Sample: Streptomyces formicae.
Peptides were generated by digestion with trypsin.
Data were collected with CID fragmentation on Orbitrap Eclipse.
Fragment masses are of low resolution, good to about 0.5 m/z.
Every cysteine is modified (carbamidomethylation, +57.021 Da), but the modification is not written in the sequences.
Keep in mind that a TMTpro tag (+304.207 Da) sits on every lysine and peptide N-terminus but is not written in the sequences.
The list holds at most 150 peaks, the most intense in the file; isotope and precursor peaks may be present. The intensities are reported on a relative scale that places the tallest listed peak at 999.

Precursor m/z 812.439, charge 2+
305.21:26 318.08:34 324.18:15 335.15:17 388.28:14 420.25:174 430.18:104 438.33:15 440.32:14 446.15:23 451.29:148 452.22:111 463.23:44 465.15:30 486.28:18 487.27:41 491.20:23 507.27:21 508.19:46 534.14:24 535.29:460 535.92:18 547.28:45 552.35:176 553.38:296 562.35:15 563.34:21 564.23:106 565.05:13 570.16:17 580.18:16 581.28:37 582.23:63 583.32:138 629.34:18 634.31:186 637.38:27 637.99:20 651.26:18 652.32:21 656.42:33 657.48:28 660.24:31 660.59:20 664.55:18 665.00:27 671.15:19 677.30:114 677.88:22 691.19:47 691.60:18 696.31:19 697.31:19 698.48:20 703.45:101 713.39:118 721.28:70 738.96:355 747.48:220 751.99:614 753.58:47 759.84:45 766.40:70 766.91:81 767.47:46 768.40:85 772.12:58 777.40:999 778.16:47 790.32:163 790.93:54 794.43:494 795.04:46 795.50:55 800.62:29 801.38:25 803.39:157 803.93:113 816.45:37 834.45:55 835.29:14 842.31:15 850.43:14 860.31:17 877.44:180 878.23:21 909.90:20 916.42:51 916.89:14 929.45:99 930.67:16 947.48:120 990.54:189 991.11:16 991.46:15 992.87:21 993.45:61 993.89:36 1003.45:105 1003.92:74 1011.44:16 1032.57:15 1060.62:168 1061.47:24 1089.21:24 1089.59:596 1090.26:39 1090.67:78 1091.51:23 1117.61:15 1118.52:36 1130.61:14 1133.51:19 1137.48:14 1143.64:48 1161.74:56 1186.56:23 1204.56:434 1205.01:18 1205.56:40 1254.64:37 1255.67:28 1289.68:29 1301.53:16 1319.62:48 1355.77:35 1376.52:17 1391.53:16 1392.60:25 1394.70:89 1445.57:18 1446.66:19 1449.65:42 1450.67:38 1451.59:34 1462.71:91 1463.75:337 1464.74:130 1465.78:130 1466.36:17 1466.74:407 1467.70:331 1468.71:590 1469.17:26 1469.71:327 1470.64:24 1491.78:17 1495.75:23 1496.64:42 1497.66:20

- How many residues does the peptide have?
  Length: 11 residues.

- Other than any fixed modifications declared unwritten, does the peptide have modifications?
  None.

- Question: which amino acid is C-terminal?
  Arginine (R)

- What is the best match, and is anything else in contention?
  DDVISLLTQCR (prob. 99%)

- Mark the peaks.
  463.23 y3 | 564.23 y4 | 677.30 y5 | 790.32 y6 | 877.44 y7 | 990.54 y8 | 1089.59 y9 | 1204.56 y10 | 420.25 b1 | 535.29 b2 | 634.31 b3 | 747.48 b4 | 834.45 b5 | 947.48 b6 | 1060.62 b7 | 1161.74 b8 | 1289.68 b9 | 1449.65 b10 | 318.08 y2-NH3 | 446.15 y3-NH3 | 547.28 y4-NH3 | 430.18 y7-H2O 2+ | 1186.56 y10-H2O | 816.45 b5-H2O | 929.45 b6-H2O | 1143.64 b8-H2O | 507.27 a2 | 803.39 precursor-H2O 2+ | 565.05 y4 isotope | 835.29 b5 isotope | 1061.47 b7 isotope | 1450.67 b10 isotope

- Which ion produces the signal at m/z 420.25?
  The ion observed at m/z 420.25 is b1. It represents the first residue (D), charge 1+.

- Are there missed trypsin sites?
  Missed sites: 0.

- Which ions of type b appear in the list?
  b1, b2, b3, b4, b5, b6, b7, b8, b9 and b10.

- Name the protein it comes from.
  Putative cytochrome P450 hydroxylase (KY5_0913, A0A291Q2F7), residues 217 to 227.